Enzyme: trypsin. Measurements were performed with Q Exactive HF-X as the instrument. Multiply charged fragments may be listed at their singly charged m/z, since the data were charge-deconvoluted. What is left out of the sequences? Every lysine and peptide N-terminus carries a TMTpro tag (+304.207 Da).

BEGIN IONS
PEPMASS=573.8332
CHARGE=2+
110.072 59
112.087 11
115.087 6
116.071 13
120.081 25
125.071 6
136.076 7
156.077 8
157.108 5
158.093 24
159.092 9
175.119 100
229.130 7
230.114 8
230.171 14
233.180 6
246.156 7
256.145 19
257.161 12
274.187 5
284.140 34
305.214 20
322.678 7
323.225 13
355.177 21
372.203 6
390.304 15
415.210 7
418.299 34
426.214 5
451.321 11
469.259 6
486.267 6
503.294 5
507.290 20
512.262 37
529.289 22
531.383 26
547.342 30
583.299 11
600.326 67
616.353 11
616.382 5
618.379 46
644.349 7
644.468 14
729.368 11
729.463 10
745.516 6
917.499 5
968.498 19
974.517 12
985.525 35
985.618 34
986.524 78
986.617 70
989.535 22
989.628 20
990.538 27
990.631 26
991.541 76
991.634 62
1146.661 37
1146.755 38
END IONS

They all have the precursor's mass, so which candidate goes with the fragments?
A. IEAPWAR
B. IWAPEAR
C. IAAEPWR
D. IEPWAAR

The answer is A, IEAPWAR.

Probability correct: 95%
Fragment annotation: 112.087 (immonium R-17), 157.108 (y1-18), 158.093 (y1-17), 159.092 (immonium W), 175.119 (y1), 229.130 (y2-17), 246.156 (y2), 305.214 (intact tag), 355.177 (internal APW), 390.304 (a1), 415.210 (y3-17), 418.299 (b1), 426.214 (internal APWA), 512.262 (y4-17), 529.289 (y4), 547.342 (b2), 583.299 (y5-17), 600.326 (y5), 618.379 (b3), 729.368 (y6), 1146.661 (precursor)